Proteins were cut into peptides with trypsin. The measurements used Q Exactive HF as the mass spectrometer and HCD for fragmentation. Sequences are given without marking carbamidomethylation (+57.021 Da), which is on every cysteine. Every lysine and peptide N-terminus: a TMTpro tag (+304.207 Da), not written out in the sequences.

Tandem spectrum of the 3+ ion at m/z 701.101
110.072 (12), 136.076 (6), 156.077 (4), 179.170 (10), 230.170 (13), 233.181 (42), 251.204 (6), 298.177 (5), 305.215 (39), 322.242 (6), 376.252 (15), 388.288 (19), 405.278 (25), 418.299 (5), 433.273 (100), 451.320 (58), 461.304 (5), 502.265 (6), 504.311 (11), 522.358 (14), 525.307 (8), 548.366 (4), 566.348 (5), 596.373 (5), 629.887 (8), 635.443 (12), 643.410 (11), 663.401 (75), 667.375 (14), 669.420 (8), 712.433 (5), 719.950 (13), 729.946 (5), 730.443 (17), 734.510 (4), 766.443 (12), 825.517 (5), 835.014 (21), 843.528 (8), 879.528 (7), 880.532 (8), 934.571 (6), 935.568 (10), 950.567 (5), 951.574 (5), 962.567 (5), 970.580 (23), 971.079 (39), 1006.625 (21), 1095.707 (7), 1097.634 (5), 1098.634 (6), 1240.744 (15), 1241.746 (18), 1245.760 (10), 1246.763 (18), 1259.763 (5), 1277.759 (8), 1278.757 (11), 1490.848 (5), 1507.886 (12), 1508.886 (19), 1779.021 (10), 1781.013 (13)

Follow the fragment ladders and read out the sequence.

Precursor neutral mass is 2100.281 Da (m/z 701.101, charge state 3+).

Beginning at water plus a proton (19.018), read the y ions from the C-terminus:
y1 451.320: +432.302 = K(+304.21)
y2 566.348: +115.028 = D
y3 663.401: +97.053 = P
y4 1095.707: +432.306 = K(+304.21)
Interval from the last y ion to the full peptide (MH+): 1005.58 = a gap of unknown composition

b ladder from the N-terminus, baseline proton = 1.007:
b1 433.273: +432.266 = Q with the terminal +304.21
b3 643.410: +210.137 = a gap that could be L/I + P
b4 730.443: +87.033 = S
b5 843.528: +113.085 = L/I

Joining the ladders at b 843.528 and y 1095.707: 163.06 = Y

Putting the steps together: Q<gap 210.137>SLYKPDK. This is not a full sequence. L stands for leucine or isoleucine, which have the same mass.

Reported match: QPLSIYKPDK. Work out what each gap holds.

PL accounts for the 210.137 gap (calc. 210.137).
Whole peptide: calculated 2100.276 Da, measured 2100.281.

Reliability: 0.99
Fragment annotation:
136.076 imm(Y)
298.177 PLS internal
305.215 cleaved tag
405.278 a1
433.273 b1
451.320 y1
566.348 y2
596.373 YK internal
629.887 y5^2
643.410 b3
663.401 y3
712.433 b4-18
719.950 b7^2
729.946 y7^2
730.443 b4
825.517 b5-18
835.014 y9^2
843.528 b5
1006.625 PLSIYK internal
1095.707 y4
1241.746 y5-17
Probable co-eluting peptide: AQYVLAK [z=2] - b2 504.311, y2 522.358, y3 635.443, b3 667.375, y4 734.510, b4 766.443, b5 879.528, b6 950.567